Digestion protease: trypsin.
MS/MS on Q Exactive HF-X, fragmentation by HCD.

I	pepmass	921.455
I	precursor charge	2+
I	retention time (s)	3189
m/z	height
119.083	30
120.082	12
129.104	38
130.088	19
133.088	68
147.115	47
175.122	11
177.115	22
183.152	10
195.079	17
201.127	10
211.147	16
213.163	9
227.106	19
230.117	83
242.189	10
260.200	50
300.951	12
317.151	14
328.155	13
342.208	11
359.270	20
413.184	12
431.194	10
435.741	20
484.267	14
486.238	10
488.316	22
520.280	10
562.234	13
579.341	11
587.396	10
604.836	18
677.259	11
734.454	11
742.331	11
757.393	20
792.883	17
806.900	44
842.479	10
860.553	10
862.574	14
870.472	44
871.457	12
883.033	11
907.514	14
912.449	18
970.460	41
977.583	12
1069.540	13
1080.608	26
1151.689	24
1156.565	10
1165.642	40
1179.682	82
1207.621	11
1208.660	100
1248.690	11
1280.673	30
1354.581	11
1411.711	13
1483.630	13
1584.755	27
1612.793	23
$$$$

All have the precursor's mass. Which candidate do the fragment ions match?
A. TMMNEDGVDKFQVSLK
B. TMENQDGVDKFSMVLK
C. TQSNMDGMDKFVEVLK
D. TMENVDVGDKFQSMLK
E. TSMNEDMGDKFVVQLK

Answer: C
Counting the matched b and y ions gives 2 for A, 5 for B, 18 for C, 2 for D and 2 for E.

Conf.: firm, 99%
Fragment annotation:
m/z 120.082: immonium F
m/z 129.104: y1-H2O+
m/z 130.088: y1-NH3+
m/z 147.115: y1+
m/z 230.117: b2+
m/z 242.189: y2-H2O+
m/z 260.200: y2+
m/z 317.151: b3+
m/z 342.208: int. EVL
m/z 359.270: y3+
m/z 413.184: b4-H2O+
m/z 431.194: b4+
m/z 488.316: y4+
m/z 562.234: b5+
m/z 677.259: b6+
m/z 734.454: y6+
m/z 742.331: b13++
m/z 806.900: y14++
m/z 912.449: prec-H2O++
m/z 977.583: y8+
m/z 1165.642: y10+
m/z 1280.673: y11+
m/z 1354.581: b12+
m/z 1411.711: y12+
m/z 1483.630: b13+
m/z 1612.793: y14+